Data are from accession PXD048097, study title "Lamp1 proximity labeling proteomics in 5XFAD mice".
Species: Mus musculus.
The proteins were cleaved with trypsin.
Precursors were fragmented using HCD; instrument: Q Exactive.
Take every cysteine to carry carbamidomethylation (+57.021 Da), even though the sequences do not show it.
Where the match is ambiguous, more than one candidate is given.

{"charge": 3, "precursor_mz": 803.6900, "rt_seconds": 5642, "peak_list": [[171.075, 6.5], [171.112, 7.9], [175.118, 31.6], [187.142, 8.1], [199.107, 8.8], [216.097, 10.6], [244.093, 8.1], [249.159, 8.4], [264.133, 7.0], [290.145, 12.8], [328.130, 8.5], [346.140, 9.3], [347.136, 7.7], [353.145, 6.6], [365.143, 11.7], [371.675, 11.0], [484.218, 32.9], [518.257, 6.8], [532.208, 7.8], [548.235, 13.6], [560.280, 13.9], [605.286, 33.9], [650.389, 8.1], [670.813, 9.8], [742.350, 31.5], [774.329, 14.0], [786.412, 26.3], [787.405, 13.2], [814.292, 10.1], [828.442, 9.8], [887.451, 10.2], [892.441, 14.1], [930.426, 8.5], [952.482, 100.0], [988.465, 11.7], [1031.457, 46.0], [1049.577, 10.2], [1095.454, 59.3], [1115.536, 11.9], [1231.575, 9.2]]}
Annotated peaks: [(175.118, "y1 +R"), (290.145, "y2 +D"), (518.257, "y4 +VE"), (605.286, "y5 +S"), (742.350, "y6 +H"), (371.675, "y6²⁺"), (952.482, "y8 +PI"), (1115.536, "y9 +Y"), (199.107, "b2 +PT"), (346.140, "b3 +M(+15.99)"), (532.208, "b5 +AD"), (774.329, "b7 +EL"), (670.813, "y11-NH3²⁺"), (930.426, "y15-H2O²⁺"), (328.130, "b3-H2O"), (171.112, "a2"), (216.097, "internal DQ-CO"), (244.093, "internal DQ")]
Sequences that fit:
1. PTM(+15.99)ADELYDQNYPIHSVEDR, probability 99%
Monoisotopic mass: 2408.0591 Da
Mass error: -4.5 ppm
Backbone bonds with an ion: 11 of 19
From protein: Glycine amidinotransferase, mitochondrial (Gatm, Q9D964)
Species: Mus musculus
Residues the ladder does not order: P1-T2, A4-D5, E6-L7, Y8-N11, P13-I14, V17-E18